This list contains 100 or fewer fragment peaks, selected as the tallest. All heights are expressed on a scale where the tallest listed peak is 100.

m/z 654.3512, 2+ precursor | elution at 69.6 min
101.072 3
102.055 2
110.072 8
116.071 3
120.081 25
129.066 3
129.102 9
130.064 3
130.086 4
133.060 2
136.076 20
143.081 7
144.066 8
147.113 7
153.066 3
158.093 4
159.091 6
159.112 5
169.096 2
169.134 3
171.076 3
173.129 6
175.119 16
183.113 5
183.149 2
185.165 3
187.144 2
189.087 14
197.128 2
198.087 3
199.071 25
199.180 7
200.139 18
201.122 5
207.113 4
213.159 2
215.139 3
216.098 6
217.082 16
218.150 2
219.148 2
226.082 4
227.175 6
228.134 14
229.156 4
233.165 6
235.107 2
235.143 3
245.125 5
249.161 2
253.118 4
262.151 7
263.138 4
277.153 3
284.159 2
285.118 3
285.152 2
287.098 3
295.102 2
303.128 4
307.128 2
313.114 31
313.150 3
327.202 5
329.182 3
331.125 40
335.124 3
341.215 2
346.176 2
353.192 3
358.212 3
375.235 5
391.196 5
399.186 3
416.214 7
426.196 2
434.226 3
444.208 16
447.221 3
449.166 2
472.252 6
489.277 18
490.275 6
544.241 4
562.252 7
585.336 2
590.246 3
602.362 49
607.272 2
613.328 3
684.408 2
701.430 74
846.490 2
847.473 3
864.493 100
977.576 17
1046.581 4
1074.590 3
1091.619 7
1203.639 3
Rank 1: DTNLYVINLSR (99%)
Elemental formula: C57H94N16O19 | Calculated monoisotopic mass: 1306.6881 Da | Bond coverage: 9 of 10 | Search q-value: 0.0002
Matched peaks:
864.493: y7
701.430: y6
602.362: y5
331.125: b3
313.114: b3-H2O
199.071: b2-H2O
136.076: Y immonium
489.277: y4
200.139: internal-NL-CO
977.576: y8
217.082: b2
175.119: y1
444.208: b4
189.087: a2
228.134: internal-NL
262.151: y2
1091.619: y9
416.214: a4
173.129: internal-LS-CO
216.098: internal-TN
472.252: y4-NH3
201.122: internal-LS
375.235: y3
327.202: internal-VIN
245.125: y2-NH3
183.113: internal-LS-H2O
391.196: internal-NLY
263.138: internal-YV
158.093: y1-NH3
303.128: a3
590.246: b5-NH3
847.473: y7-NH3
277.153: internal-LY
358.212: y3-NH3
198.087: internal-TN-H2O
185.165: internal-VI-CO
235.143: internal-YV-CO
329.182: internal-TNL
1074.590: y9-NH3
249.161: internal-LY-CO
607.272: b5
426.196: b4-H2O
341.215: internal-INL
585.336: y5-NH3
846.490: y7-H2O
213.159: internal-VI
684.408: y6-NH3

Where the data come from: Biological source: Drosophila melanogaster. Peptides were produced with trypsin as the protease. Instrument: Q Exactive; fragmentation: HCD.